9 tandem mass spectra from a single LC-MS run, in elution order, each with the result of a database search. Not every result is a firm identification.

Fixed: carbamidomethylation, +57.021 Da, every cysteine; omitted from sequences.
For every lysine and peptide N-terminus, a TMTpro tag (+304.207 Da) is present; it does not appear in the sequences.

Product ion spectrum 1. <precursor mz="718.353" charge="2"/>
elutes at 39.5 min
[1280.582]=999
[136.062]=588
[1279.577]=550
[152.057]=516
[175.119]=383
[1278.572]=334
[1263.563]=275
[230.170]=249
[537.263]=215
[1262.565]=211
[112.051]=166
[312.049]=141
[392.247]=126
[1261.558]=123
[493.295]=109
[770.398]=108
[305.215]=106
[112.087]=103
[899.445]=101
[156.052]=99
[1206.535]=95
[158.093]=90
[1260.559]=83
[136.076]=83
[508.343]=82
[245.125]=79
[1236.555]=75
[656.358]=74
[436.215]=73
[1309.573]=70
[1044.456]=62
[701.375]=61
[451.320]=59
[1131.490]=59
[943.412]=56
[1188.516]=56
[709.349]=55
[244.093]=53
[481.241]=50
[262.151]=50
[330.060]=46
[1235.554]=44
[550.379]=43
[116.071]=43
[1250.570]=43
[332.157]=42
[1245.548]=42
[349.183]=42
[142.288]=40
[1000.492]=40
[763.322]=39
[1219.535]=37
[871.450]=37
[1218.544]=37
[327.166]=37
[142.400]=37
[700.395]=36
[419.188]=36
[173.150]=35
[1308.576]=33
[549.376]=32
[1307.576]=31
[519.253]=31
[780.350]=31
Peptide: STYNETSSSR 0.99
Protein match: Serine/threonine/tyrosine-interacting-like protein 2 (STYXL2, Q5VZP5)
Residues: 1024-1033
Peak annotations: R-NH3 immonium at 112.087 | Y immonium at 136.076 | y1-NH3 at 158.093 | y1 at 175.119 | y2-NH3 at 245.125 | y2 at 262.151 | cleaved tag at 305.215 | y3-NH3 at 332.157 | y3 at 349.183 | b1 at 392.247 | y4-NH3 at 419.188 | y4 at 436.215 | b2 at 493.295 | y5-H2O at 519.253 | y5 at 537.263 | b3 at 656.358 | precursor-H2O++ at 709.349 | y7-NH3 at 763.322 | b4 at 770.398 | y7 at 780.350 | a5 at 871.450 | b5 at 899.445 | y8 at 943.412 | b6 at 1000.492 | y9 at 1044.456

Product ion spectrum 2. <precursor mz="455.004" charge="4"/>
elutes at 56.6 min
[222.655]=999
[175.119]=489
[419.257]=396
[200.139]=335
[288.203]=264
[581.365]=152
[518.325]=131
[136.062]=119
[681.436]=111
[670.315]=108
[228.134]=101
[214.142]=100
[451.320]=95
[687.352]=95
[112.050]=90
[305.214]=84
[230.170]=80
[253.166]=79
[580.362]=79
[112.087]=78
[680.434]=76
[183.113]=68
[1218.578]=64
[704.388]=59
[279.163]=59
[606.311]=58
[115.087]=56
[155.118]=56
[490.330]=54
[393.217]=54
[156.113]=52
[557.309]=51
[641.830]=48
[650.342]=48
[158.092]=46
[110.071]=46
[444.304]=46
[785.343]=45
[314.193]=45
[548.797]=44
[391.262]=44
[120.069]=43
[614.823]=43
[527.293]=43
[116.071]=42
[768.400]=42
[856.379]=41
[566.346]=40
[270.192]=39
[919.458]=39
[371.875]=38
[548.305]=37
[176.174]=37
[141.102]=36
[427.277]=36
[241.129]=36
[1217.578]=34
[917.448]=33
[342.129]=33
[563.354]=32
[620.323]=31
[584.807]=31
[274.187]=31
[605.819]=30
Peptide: NVADATRPEDLRR 0.99
Protein match: Serine/arginine-rich splicing factor 12 (SRSF12, Q8WXF0)
Residues: 16-28
Peak annotations: R-NH3 immonium at 112.087 | y1-NH3 at 158.092 | y1 at 175.119 | y3-NH3++ at 214.142 | y3++ at 222.655 | internal-LR at 270.192 | cleaved tag at 305.214 | y2-NH3 at 314.193 | internal-PED at 342.129 | y9+++ at 371.875 | a1 at 391.262 | y6++ at 393.217 | b1 at 419.257 | y3-NH3 at 427.277 | y3 at 444.304 | a2 at 490.330 | b2 at 518.325 | y9-NH3++ at 548.797 | y9++ at 557.309 | y10-H2O++ at 605.819 | y10-NH3++ at 606.311 | y10++ at 614.823 | y11-NH3++ at 641.830 | y11++ at 650.342 | b10++ at 687.352 | b4 at 704.388 | y6-NH3 at 768.400

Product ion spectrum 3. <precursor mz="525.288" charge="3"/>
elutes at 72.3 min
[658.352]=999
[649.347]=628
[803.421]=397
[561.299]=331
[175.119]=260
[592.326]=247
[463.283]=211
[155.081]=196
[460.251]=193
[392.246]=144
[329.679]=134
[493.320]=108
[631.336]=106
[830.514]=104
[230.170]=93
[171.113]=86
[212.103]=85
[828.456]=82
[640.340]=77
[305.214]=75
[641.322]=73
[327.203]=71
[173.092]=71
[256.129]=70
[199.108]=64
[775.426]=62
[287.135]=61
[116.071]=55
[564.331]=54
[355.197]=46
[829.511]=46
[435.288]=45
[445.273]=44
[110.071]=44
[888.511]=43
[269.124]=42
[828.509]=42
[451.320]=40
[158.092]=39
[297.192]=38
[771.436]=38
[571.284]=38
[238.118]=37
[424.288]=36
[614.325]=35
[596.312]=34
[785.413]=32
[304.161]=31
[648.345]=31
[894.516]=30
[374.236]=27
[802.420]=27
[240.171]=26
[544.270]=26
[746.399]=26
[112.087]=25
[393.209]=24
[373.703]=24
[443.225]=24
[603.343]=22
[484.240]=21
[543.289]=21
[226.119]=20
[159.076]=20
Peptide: SAEGPGLPTGVER 0.99
Protein match: Supervillin (SVIL, O95425)
Residues: 620-632
Peak annotations: R-NH3 immonium at 112.087 | internal-GP at 155.081 | y1-NH3 at 158.092 | internal-TG at 159.076 | internal-GL at 171.113 | y1 at 175.119 | internal-PT at 199.108 | internal-GPG at 212.103 | internal-PTG-H2O at 238.118 | internal-PTG at 256.129 | y2-NH3 at 287.135 | y2 at 304.161 | cleaved tag at 305.214 | y6++ at 329.679 | internal-PTGV at 355.197 | b1 at 392.246 | a2 at 435.288 | y4-NH3 at 443.225 | b2-H2O at 445.273 | y4 at 460.251 | b2 at 463.283 | internal-PTGVE at 484.240 | y5-H2O at 543.289 | y5-NH3 at 544.270 | y5 at 561.299 | a3 at 564.331 | b3 at 592.326 | b4-H2O at 631.336 | y6-H2O at 640.340 | y6-NH3 at 641.322 | b4 at 649.347 | y6 at 658.352 | b5 at 746.399 | y7 at 771.436 | a6 at 775.426 | b6-H2O at 785.413 | b6 at 803.421 | y8 at 828.456

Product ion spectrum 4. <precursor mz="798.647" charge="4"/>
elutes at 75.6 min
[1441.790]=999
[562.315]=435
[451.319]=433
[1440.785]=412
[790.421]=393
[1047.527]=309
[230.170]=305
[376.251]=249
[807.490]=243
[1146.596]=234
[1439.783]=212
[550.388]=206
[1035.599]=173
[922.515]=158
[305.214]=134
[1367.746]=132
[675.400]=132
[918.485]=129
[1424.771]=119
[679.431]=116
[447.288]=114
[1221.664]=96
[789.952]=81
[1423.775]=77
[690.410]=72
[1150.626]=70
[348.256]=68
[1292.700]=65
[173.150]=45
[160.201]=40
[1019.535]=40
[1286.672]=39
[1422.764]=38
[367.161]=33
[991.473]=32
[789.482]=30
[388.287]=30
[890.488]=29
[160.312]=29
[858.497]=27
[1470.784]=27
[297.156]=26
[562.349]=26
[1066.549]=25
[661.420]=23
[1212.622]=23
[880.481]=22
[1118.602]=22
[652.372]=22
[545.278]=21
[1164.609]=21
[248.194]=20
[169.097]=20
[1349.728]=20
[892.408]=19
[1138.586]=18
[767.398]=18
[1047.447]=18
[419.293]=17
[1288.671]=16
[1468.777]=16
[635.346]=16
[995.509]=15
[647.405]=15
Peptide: GSLQPAPAQPPGDPAAQASVSNGEDAGGGAGR 0.60
Peak annotations: cleaved tag at 305.214 | y7 at 545.278 | b3 at 562.349 | b4 at 690.410 | b6 at 858.497 | y12 at 1047.447

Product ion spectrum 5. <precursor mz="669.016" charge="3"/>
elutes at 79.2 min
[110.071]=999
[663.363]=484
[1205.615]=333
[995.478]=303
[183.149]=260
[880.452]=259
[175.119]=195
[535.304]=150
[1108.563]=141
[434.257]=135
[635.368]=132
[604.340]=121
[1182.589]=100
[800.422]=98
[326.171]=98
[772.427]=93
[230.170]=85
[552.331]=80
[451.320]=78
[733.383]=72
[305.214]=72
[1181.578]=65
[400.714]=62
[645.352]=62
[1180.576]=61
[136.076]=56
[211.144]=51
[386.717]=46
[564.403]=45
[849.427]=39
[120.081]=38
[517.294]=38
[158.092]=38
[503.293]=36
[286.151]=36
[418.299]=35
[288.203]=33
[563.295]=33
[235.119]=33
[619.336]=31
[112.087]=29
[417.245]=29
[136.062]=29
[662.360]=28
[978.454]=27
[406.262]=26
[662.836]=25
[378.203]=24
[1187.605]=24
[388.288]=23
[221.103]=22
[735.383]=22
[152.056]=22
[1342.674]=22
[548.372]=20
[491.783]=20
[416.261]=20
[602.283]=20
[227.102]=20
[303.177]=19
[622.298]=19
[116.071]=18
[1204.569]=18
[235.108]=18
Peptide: ETQHPIDFETSLQR 0.99
Protein match: PH and SEC7 domain-containing protein 3 (PSD3, Q9NYI0)
Residues: 315-328
Peak annotations: H immonium at 110.071 | R-NH3 immonium at 112.087 | F immonium at 120.081 | y1-NH3 at 158.092 | y1 at 175.119 | internal-PI-CO at 183.149 | internal-PI at 211.144 | internal-HP at 235.119 | y2-NH3 at 286.151 | y2 at 303.177 | cleaved tag at 305.214 | internal-PID at 326.171 | b4++ at 400.714 | a1 at 406.262 | y3 at 416.261 | b1 at 434.257 | y4 at 503.293 | b2-H2O at 517.294 | b2 at 535.304 | b7++ at 563.295 | internal-PIDFE at 602.283 | y5 at 604.340 | a3 at 635.368 | b3-H2O at 645.352 | y11-H2O++ at 662.836 | b3 at 663.363 | y6 at 733.383 | a4 at 772.427 | b4 at 800.422 | y7 at 880.452 | y8-NH3 at 978.454 | y8 at 995.478 | y9 at 1108.563 | y10-H2O at 1187.605 | y10 at 1205.615 | y11 at 1342.674

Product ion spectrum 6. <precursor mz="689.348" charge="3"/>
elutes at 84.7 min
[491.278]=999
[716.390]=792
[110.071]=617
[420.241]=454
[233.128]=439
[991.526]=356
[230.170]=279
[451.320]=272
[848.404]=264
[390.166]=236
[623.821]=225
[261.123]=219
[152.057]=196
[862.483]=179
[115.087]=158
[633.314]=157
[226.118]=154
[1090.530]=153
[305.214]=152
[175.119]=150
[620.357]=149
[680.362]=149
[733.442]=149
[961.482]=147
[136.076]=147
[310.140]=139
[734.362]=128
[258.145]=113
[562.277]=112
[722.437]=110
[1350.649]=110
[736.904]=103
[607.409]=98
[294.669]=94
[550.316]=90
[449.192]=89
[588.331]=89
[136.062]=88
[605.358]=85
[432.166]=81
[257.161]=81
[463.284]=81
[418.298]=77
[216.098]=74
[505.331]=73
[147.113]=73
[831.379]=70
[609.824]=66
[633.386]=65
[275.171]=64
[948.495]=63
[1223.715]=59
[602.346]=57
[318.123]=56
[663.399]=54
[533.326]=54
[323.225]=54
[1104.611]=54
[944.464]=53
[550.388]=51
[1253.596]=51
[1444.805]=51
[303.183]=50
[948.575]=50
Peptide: DAPQPYELNTAINCR 0.99
Protein match: 7SK snRNA methylphosphate capping enzyme (MEPCE, Q7L2J0)
Residues: 311-325
Peak annotations: Y immonium at 136.076 | y1 at 175.119 | internal-NT at 216.098 | internal-PQ at 226.118 | internal-PY-CO at 233.128 | internal-PY at 261.123 | cleaved tag at 305.214 | y2-NH3 at 318.123 | internal-PYE at 390.166 | b1 at 420.241 | y3-NH3 at 432.166 | y3 at 449.192 | a2 at 463.284 | b2 at 491.278 | y4 at 562.277 | b3 at 588.331 | y5 at 633.314 | b4 at 716.390 | y6 at 734.362 | y7-NH3 at 831.379 | y7 at 848.404 | y8-NH3 at 944.464 | y8 at 961.482 | y9 at 1090.530 | y10 at 1253.596 | y11 at 1350.649

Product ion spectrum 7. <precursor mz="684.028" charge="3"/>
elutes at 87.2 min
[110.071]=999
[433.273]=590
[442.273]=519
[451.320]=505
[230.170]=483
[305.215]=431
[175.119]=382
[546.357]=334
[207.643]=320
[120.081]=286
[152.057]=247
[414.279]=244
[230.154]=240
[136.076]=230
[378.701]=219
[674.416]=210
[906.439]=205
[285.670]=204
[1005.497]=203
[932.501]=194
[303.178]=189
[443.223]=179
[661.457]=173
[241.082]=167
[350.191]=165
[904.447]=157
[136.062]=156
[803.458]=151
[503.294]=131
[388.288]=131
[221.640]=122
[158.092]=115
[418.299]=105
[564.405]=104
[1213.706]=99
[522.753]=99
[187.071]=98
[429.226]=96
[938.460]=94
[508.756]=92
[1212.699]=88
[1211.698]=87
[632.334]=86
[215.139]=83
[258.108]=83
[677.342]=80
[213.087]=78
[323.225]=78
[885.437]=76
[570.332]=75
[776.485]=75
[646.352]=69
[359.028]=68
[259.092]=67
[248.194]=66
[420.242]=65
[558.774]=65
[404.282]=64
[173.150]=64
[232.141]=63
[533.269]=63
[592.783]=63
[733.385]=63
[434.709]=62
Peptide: QIQEEITGNTEALSGR 0.99
Protein match: Alpha-parvin (PARVA, Q9NVD7)
Residues: 229-244
Peak annotations: y1-NH3 at 158.092 | y1 at 175.119 | y2 at 232.141 | cleaved tag at 305.215 | b1 at 433.273 | y5 at 503.294 | b2 at 546.357 | y6 at 632.334 | b3 at 674.416 | y7 at 733.385 | b4 at 803.458 | y9 at 904.447 | b5 at 932.501 | y10 at 1005.497

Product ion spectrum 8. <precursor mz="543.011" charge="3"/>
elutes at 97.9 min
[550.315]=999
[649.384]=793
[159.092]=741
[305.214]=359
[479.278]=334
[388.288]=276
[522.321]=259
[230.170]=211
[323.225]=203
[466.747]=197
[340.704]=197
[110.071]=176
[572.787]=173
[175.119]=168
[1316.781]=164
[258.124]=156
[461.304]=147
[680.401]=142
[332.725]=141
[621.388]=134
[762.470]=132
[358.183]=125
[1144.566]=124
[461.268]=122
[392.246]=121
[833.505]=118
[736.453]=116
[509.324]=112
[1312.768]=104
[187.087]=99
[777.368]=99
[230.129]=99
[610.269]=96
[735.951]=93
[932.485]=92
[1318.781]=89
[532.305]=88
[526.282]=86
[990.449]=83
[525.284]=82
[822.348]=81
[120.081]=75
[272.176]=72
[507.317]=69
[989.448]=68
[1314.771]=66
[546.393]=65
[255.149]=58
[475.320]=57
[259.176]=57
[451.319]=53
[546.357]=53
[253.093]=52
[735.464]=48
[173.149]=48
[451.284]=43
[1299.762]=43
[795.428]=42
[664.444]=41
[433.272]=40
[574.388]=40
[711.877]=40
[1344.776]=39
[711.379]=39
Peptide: IFGLDIKGR 0.85
Protein match: Mitochondrial amidoxime reducing component 2 (MTARC2, Q969Z3)
Residues: 150-158
Peak annotations: F immonium at 120.081 | y1 at 175.119 | cleaved tag at 305.214 | y3++ at 332.725 | y3 at 664.444 | b4 at 735.464

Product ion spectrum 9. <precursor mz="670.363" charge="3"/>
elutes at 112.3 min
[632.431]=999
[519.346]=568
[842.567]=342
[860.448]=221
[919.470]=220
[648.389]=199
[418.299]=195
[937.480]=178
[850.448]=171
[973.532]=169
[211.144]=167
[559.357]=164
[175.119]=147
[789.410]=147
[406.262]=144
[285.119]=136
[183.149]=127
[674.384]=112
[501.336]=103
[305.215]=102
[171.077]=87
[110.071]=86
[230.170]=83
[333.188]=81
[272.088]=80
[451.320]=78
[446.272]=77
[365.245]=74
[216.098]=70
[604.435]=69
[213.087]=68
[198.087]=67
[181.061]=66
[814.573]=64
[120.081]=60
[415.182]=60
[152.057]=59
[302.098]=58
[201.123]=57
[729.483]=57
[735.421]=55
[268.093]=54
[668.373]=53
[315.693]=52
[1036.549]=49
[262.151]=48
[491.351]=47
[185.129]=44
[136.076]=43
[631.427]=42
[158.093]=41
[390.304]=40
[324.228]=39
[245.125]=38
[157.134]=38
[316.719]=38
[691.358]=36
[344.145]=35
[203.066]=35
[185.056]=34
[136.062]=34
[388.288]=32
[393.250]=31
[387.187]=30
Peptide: LTESDSVLADDILASR 0.99
Protein match: Serine/threonine-protein kinase LMTK2 (LMTK2, Q8IWU2)
Residues: 896-911
Peak annotations: internal-LA-CO at 157.134 | y1-NH3 at 158.093 | y1 at 175.119 | internal-SD-H2O at 185.056 | internal-LA at 185.129 | internal-SD at 203.066 | y2-NH3 at 245.125 | y2 at 262.151 | internal-ADD at 302.098 | cleaved tag at 305.215 | y3 at 333.188 | internal-DDI at 344.145 | a1 at 390.304 | internal-LADD at 415.182 | b1 at 418.299 | y4 at 446.272 | a2 at 491.351 | b2-H2O at 501.336 | b2 at 519.346 | y5 at 559.357 | b3 at 648.389 | y6 at 674.384 | b4 at 735.421 | y7 at 789.410 | b5 at 850.448 | y8 at 860.448 | b6-H2O at 919.470 | b6 at 937.480 | y9 at 973.532 | b7 at 1036.549

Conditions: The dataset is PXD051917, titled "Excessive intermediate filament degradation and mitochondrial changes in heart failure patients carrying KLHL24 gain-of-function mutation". Species sampled: Homo sapiens. Digestion enzyme: trypsin. Acquisition: HCD on Orbitrap Exploris 480.